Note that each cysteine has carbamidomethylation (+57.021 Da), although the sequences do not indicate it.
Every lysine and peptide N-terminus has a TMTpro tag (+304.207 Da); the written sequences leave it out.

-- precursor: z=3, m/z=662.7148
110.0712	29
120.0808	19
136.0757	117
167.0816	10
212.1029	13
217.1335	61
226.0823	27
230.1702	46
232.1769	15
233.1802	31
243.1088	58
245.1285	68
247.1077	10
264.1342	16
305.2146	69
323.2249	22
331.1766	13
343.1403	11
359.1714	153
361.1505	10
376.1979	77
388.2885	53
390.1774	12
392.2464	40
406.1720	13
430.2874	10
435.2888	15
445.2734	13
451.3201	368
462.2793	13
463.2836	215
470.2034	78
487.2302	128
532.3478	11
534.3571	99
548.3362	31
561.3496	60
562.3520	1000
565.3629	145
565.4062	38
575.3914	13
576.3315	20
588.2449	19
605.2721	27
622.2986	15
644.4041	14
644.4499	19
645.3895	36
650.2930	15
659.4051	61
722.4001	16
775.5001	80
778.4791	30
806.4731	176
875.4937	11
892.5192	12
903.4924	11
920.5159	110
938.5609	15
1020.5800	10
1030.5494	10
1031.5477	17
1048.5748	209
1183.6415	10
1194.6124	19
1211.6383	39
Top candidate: SAVPFNQYLPNK - firm
Mods: only the fixed ones
Calculated mass: 1985.1231 Da
Error: -0.3 ppm
Backbone bonds with an ion: 10 of 11
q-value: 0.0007
Annotated peaks: 451.32 y(1), 565.36 y(2), 775.50 y(4), 938.56 y(5), 392.25 b(1), 463.28 b(2), 562.35 b(3), 659.41 b(4), 806.47 b(5), 920.52 b(6), 1048.57 b(7), 1211.64 b(8), 548.34 y(2)-NH3, 644.40 y(3)-H2O, 645.39 y(3)-NH3, 445.27 b(2)-H2O, 903.49 b(6)-NH3, 1031.55 b(7)-NH3, 1194.61 b(8)-NH3, 435.29 a(2), 534.36 a(3), 778.48 a(5), 892.52 a(6), 1020.58 a(7), 1183.64 a(8), 212.10 internal-PN, 217.13 internal-PF-CO, 243.11 internal-NQ, 245.13 internal-PF, 359.17 internal-PFN, 390.18 internal-FNQ, 406.17 internal-NQY, 487.23 internal-PFNQ, 650.29 internal-PFNQY, 120.08 Imm-F, 136.08 Imm-Y, 305.21 whole tag

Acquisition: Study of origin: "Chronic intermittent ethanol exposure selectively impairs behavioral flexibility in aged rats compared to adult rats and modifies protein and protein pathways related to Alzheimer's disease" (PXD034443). Sampled organism(s): Rattus norvegicus. Conditions of this sample: material: hippocampus; time: aged (70 weeks old at start); tmt mix: ethanol gavage and water gavage rats; fraction: 15. The peptides come from proteins digested with trypsin. Data were collected on Q Exactive HF.